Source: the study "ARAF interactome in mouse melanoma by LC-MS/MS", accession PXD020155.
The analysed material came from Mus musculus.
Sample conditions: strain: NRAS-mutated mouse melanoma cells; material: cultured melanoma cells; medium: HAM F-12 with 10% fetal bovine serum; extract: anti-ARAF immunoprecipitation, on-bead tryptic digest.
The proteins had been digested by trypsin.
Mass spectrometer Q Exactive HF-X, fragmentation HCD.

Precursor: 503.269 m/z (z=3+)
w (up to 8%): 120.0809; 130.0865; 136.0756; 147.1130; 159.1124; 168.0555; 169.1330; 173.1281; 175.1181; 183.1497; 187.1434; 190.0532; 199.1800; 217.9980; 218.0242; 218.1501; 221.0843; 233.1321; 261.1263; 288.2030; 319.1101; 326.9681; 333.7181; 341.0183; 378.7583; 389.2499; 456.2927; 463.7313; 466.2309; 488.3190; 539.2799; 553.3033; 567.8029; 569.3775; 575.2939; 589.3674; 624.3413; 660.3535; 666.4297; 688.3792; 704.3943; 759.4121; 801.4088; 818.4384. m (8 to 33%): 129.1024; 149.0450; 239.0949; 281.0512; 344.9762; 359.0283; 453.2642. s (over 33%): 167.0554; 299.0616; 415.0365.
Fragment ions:
- y1, 147.1130
- y2, 218.1501
- y8 2+, 453.2642
- y10 2+, 567.8029
- y11 2+, 624.3413
- b2, 261.1263
- y1-H2O, 129.1024
- y1-NH3, 130.0865
- b5-CH4SO, 539.2799
- a2, 233.1321
- imm. Y, 136.0756
Peptide matches:
* M[+15.9949]IINDPRYSALAK (90%)
PTMs: oxidation on M1 | Elemental formula: C66H110N18O20S | Intensity explained: 12% | Cleavages seen: 5 of 12 | Stretches of unproven order: M1-I2, N4-D5, P6-L11